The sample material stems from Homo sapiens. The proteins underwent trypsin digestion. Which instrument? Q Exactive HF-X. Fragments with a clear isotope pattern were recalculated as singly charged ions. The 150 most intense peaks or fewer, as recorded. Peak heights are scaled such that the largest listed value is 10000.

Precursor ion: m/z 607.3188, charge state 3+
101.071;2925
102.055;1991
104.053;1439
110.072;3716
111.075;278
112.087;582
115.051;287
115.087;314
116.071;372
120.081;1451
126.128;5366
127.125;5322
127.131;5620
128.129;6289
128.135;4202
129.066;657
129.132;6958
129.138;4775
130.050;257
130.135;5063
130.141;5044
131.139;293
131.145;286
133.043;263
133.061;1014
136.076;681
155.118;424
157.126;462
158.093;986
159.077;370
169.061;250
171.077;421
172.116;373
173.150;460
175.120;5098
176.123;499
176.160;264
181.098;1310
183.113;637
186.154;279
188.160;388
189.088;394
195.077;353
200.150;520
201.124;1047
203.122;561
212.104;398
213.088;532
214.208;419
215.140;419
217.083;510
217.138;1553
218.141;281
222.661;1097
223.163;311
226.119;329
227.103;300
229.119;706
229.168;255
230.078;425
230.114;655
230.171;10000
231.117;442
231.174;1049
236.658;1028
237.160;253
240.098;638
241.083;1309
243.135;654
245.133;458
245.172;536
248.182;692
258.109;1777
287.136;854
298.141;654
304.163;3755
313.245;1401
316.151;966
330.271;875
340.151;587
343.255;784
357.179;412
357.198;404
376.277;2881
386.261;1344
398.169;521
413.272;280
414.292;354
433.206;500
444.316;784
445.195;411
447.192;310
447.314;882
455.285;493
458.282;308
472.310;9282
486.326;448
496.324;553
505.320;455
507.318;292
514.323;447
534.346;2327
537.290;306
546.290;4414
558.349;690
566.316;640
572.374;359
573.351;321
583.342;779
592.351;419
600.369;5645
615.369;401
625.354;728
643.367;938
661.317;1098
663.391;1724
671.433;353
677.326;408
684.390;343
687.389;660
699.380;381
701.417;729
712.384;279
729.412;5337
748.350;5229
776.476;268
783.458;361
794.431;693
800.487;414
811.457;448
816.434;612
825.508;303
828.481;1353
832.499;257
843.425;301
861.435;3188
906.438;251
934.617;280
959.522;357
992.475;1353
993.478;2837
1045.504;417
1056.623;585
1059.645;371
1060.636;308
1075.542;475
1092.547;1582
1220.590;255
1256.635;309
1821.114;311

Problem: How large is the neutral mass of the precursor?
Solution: 1818.935 Da, the result of (m/z minus 1.00728) times 3.

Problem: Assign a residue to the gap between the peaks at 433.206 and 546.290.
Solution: The match is leucine or isoleucine (L/I): gap 113.084, residue mass 113.084.

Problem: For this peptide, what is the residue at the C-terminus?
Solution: Arginine (R).

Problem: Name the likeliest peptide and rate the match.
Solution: NK[TMT6plex]QEVMISDLEER
P(correct): 99%
Competing matches: none in contention

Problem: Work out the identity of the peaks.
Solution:
ion	m/z
imm Q	101.071
imm E	102.055
imm M	104.053
imm R-NH3	112.087
reporter	126.128
reporter	127.125
reporter	127.131
reporter	128.129
reporter	128.135
reporter	129.132
reporter	129.138
reporter	130.135
reporter	130.141
reporter	131.139
reporter	131.145
y1-NH3	158.093
y1	175.120
y1+i	176.123
internal-IS-H2O	183.113
internal-IS	201.124
internal-VM-CO	203.122
internal-LE-CO	215.140
internal-MI-CO	217.138
internal-MI-CO+i	218.141
internal-EV	229.119
internal-QE-CO	230.114
tag ion	230.171
internal-VM	231.117
tag ion+i	231.174
b2(2+)	236.658
b2(2+)+i	237.160
internal-QE-H2O	240.098
internal-LE	243.135
internal-MI	245.133
internal-QE	258.109
y2-NH3	287.136
internal-ISD-H2O	298.141
y2	304.163
internal-ISD	316.151
internal-QEV	357.179
y3	433.206
a2	444.316
internal-SDLE	445.195
internal-MISD	447.192
b2-NH3	455.285
b2	472.310
internal-K[TMT6plex]Q	486.326
y4	546.290
a3	572.374
b3-NH3	583.342
b3	600.369
internal-K[TMT6plex]QE	615.369
y5	661.317
a4	701.417
b4-NH3	712.384
b4	729.412
y6	748.350
a5	800.487
b5-NH3	811.457
b5	828.481
y7-H2O	843.425
y7	861.435
b6	959.522
y8	992.475
y10	1220.590